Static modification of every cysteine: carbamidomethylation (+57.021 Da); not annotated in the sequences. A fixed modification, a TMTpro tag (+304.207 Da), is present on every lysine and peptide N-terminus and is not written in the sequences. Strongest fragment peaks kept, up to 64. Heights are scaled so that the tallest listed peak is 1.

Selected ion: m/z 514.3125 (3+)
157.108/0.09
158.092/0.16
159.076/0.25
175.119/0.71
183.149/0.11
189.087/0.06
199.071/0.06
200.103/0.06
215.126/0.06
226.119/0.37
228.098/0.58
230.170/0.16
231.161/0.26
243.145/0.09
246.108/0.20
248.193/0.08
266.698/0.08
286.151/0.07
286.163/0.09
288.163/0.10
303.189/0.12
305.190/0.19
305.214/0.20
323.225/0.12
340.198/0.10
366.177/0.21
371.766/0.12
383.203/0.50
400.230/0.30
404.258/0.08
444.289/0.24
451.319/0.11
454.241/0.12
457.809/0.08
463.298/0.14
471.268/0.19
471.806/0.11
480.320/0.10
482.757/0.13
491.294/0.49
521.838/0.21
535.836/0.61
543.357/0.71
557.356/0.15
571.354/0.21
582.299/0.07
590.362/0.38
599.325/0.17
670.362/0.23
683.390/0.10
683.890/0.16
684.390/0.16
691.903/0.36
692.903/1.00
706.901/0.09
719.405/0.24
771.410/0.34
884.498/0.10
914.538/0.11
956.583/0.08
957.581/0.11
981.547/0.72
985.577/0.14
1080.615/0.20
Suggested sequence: RVPLTAQAPQR (99%)
Mods: only the fixed ones | Theoretical neutral mass: 1539.9170 Da | Precursor mass error: -0.9 ppm | Explained intensity: 48% | Bond coverage: 9 of 10 | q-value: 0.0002 | Protein: Protein phosphatase 1F (Ppm1f, Q9WVR7) | Observed mass: 1539.916 Da | Order not shown by the fragments: P9-Q10
Peak assignments:
981.547	y9
175.119	y1
543.357	b2-NH3
535.836	b7 2+
383.203	y3-NH3
226.119	int(PQ)
771.410	y7
400.230	y3
231.161	b1 2+
670.362	y6
571.354	b8 2+
305.214	intact tag
1080.615	y10
471.268	y4
599.325	y5
158.092	y1-NH3
463.298	b6-NH3 2+
454.241	y4-NH3
471.806	b6 2+
884.498	y8
157.108	y1-H2O
286.151	y2-NH3
582.299	y5-NH3
200.103	int(AQ)

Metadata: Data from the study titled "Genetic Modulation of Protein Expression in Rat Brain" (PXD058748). The biological source of the sample is Rattus norvegicus. enzyme=trypsin. The instrument in this experiment was Orbitrap Fusion; ions were fragmented by HCD.